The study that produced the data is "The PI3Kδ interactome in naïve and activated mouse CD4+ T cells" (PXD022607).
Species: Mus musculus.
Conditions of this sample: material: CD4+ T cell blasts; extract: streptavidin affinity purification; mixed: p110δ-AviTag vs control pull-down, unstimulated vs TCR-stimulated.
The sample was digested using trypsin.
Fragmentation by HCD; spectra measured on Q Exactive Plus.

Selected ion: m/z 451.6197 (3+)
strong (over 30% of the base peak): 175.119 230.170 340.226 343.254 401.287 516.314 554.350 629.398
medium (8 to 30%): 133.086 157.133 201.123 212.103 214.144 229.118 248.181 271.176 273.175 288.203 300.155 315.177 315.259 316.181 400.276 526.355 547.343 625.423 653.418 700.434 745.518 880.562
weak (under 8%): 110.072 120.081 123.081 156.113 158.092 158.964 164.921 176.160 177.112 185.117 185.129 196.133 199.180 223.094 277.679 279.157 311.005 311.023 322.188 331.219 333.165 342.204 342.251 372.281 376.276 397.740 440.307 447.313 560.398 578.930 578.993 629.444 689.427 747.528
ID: [+229.1629]-LPNVALDLLR (prob. 0.99)
Modified residues: a TMT 6/10/11-plex tag on the N-terminus
Monoisotopic mass: 1351.8390 Da
Precursor error: -1.3 ppm
Intensity explained: 64%
Backbone bonds with an ion: 9 of 9
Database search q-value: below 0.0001
Protein match: Myb-binding protein 1A (Mybbp1a, Q7TPV4)
Precursor neutral mass: 1351.837 Da
Residues whose order the peaks leave open: none
Ions assigned:
m/z 175.12: y1
m/z 288.20: y2
m/z 401.29: y3
m/z 516.31: y4
m/z 629.40: y5
m/z 700.43: y6
m/z 343.25: b1
m/z 440.31: b2
m/z 554.35: b3
m/z 653.42: b4
m/z 158.09: y1-NH3
m/z 271.18: y2-NH3
m/z 342.20: y6-NH3^2
m/z 315.26: a1
m/z 526.36: a3
m/z 625.42: a4
m/z 157.13: internal-AL-CO
m/z 185.13: internal-AL
m/z 201.12: internal-LD-CO
m/z 212.10: internal-PN
m/z 229.12: internal-LD
m/z 300.16: internal-ALD
m/z 230.17: whole tag